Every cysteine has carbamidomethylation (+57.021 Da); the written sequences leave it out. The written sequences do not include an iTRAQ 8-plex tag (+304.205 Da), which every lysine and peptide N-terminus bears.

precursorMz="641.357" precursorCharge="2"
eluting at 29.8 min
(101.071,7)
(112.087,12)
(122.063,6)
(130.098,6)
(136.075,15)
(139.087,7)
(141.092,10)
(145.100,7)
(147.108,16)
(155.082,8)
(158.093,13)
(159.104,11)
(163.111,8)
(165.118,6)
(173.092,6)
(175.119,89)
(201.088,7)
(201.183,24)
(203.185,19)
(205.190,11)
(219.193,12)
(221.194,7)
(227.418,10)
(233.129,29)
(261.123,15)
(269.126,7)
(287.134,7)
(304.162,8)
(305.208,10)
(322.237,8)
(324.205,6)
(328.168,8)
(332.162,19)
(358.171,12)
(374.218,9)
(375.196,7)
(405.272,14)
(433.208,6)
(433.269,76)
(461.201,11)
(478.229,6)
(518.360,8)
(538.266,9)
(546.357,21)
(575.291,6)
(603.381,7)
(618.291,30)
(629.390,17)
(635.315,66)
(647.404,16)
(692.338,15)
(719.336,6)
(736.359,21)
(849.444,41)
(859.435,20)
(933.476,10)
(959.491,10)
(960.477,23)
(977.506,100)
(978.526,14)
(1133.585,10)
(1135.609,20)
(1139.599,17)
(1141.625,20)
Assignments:
101.071 → Q immonium
112.087 → R-NH3 immonium
136.075 → Y immonium
158.093 → y1-NH3
173.092 → internal AE-CO
175.119 → y1
201.088 → internal AE
261.123 → y4-NH3²⁺
287.134 → y2-NH3
304.162 → y2
332.162 → internal PYA
358.171 → y3-NH3
375.196 → y3
405.272 → a1
433.208 → internal TPYA
433.269 → b1
461.201 → internal PYAE
518.360 → a2
538.266 → y4
546.357 → b2
618.291 → y5-NH3
629.390 → b3-H2O
635.315 → y5
647.404 → b3
719.336 → y6-NH3
736.359 → y6
849.444 → y7
Best candidate: QLTPYAER
Confidence in the match: almost certain
Modifications: only the fixed ones | Calculated mass: 1280.7032 Da | Measured neutral mass: 1280.699 Da | Order not shown by the fragments: none

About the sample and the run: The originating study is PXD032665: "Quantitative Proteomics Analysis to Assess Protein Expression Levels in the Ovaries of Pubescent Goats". Taxon: Capra hircus. The sample: strain: Anhui white goat; material: ovary; itraq mix: prepubertal and pubertal ovaries. The protease used was trypsin. Measurements were performed with Q Exactive HF as the instrument.